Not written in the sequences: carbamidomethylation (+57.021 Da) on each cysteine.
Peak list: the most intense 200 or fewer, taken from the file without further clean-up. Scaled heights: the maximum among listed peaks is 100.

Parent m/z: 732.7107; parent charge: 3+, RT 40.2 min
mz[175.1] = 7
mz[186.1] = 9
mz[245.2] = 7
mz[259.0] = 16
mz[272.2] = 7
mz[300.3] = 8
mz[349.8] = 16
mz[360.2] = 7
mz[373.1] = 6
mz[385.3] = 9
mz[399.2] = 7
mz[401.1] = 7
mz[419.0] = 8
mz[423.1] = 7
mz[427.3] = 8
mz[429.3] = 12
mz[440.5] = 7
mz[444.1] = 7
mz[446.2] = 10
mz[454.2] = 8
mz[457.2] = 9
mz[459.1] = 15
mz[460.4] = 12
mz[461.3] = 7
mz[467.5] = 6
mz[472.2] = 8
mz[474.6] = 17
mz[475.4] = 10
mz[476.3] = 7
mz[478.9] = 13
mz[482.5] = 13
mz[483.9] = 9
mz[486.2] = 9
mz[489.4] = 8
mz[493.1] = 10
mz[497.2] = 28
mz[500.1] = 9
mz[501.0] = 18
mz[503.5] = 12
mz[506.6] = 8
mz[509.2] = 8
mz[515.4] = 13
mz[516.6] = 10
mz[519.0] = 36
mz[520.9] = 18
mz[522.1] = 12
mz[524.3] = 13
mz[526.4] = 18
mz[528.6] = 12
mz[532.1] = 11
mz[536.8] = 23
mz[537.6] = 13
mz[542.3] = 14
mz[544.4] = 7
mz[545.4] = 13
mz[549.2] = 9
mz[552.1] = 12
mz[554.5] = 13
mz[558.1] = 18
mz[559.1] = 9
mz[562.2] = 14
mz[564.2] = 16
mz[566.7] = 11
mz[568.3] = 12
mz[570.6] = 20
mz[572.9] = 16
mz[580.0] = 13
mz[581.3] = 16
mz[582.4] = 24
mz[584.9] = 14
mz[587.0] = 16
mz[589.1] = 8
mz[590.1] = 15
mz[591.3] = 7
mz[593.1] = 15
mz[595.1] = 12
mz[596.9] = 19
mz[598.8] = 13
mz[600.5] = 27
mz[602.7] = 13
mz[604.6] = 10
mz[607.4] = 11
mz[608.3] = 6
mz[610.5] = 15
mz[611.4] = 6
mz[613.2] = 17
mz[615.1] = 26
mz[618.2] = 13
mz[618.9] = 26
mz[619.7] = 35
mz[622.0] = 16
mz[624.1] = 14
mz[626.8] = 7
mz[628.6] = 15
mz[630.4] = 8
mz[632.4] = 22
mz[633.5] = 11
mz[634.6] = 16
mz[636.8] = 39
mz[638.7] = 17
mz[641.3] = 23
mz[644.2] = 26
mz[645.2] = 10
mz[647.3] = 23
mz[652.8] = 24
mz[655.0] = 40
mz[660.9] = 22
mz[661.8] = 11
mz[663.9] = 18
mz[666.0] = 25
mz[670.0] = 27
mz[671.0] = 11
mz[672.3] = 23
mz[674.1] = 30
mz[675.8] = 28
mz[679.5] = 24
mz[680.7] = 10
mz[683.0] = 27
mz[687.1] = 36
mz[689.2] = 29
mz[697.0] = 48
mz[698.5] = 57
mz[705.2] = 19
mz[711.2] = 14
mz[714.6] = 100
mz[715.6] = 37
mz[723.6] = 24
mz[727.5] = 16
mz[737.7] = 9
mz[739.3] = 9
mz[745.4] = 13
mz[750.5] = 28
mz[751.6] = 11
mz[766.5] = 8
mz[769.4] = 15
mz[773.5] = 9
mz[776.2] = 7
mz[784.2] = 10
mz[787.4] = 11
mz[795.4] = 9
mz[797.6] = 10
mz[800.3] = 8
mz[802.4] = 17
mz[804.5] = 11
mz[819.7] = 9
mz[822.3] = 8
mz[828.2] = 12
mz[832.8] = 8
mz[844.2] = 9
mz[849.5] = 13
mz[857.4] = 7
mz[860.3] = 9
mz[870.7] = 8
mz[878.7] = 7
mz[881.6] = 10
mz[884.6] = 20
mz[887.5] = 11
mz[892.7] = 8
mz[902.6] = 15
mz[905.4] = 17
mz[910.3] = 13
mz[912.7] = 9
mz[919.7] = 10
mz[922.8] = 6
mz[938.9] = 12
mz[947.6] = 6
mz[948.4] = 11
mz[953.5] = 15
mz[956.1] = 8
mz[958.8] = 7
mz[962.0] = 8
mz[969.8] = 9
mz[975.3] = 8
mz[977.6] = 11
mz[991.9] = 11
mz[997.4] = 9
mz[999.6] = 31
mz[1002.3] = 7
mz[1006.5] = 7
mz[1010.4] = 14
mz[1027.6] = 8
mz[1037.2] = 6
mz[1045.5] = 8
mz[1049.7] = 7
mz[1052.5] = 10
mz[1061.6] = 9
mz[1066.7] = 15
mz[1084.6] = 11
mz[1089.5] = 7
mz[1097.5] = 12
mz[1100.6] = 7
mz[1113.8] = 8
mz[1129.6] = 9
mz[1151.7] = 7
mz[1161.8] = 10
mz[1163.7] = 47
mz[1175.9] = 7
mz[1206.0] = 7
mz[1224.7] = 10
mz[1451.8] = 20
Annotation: y1 +R = 175.1 | y2 +P = 272.2 | y3 +L = 385.3 | y6 +PTD = 698.5 | y7 +A = 769.4 | y8 +D = 884.6 | y9 +D = 999.6 | y13 = 1451.8 | b2 +GQ = 186.1 | b5 +LPT = 497.2 | b7 +TF = 745.4 | b10 +PEL = 1084.6 | b13²⁺ +LDD = 714.6
Sequence: GQLPTTFPELLDDAPTDLPR
How sure: 90%
Competing matches: n/a
Monoisotopic mass: 2195.1110 Da
Precursor error: -0.3 ppm
Backbone bonds with an ion: 11 of 19
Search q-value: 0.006
Precursor neutral mass: 2195.110 Da
Order not shown by the fragments: G1-Q2, L3-T5, T6-F7, P8-L10, P15-D17

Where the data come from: Sample details: run type: fraction series; organism: Candidatus Nanohaloarchaeum antarcticus with Halorubrum lacusprofundi (enrichment co-culture); material: cells (whole cell protein extract); extract: SDS-PAGE gel slice, in-gel trypsin digest; fraction: gel slice 95-175 kDa. enzyme=trypsin. These spectra were measured on Orbitrap Fusion Lumos. Fragment masses are of low resolution, good to about 0.5 m/z.